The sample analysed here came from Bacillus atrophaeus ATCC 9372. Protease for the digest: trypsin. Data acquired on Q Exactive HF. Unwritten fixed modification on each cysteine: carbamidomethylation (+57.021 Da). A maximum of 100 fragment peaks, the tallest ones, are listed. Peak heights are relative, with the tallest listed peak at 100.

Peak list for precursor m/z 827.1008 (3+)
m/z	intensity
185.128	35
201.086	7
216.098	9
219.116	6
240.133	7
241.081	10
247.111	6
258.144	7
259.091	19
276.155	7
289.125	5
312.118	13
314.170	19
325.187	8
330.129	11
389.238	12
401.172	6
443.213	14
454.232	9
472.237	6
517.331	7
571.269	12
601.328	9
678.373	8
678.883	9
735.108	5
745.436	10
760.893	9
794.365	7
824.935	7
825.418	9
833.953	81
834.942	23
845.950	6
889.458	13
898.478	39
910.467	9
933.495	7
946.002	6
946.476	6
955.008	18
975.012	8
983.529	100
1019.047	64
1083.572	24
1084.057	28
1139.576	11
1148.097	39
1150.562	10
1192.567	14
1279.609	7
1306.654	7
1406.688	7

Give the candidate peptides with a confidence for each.
AIEEAGIEPVDRPEIDVEKIEK
Estimated confidence: 99%

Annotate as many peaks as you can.
276.155 (y2), 389.238 (y3), 517.331 (y4), 745.436 (y6), 678.373 (y11(2+)), 833.953 (y14(2+)), 898.478 (y15(2+)), 955.008 (y16(2+)), 983.529 (y17(2+)), 1019.047 (y18(2+)), 1083.572 (y19(2+)), 1148.097 (y20(2+)), 185.128 (b2), 314.170 (b3), 443.213 (b4), 571.269 (b6), 910.467 (b9), 258.144 (y2-H2O), 824.935 (y14-H2O(2+)), 889.458 (y15-H2O(2+)), 946.002 (y16-H2O(2+)), 975.012 (y17-NH3(2+)), 1139.576 (y20-NH3(2+)), 201.086 (internal-EA), 241.081 (internal-EE-H2O), 259.091 (internal-EE), 312.118 (internal-EEA-H2O), 330.129 (internal-EEA), 472.237 (internal-DVEK)